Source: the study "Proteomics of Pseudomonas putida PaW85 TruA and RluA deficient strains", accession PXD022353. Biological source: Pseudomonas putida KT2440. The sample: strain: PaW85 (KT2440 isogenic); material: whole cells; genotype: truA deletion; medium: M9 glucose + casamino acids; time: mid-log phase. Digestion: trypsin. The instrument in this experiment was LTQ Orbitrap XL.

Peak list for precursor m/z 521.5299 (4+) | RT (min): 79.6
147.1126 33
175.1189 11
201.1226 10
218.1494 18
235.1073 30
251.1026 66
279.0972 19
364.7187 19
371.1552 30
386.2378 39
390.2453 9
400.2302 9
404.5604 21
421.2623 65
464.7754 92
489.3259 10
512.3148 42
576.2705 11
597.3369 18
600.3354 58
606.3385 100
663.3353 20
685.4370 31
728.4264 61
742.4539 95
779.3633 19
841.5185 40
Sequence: LKVNAGC[Carbamidomethyl]EPGTDVGPVVSKR 0.90
Theoretical neutral mass: 2082.0892 Da | Precursor error: +0.6 ppm | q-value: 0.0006 | Stretches of unproven order: L1-E8, P9-D12, P15-V17, S18-K19
Peak annotations:
y1	175.1189
internal-PGTD	371.1552
y3	390.2453
y12(3+)	404.5604
y8(2+)	421.2623
y12-18(2+)	597.3369
y12(2+)	606.3385
y6	685.4370
y7	742.4539
y8	841.5185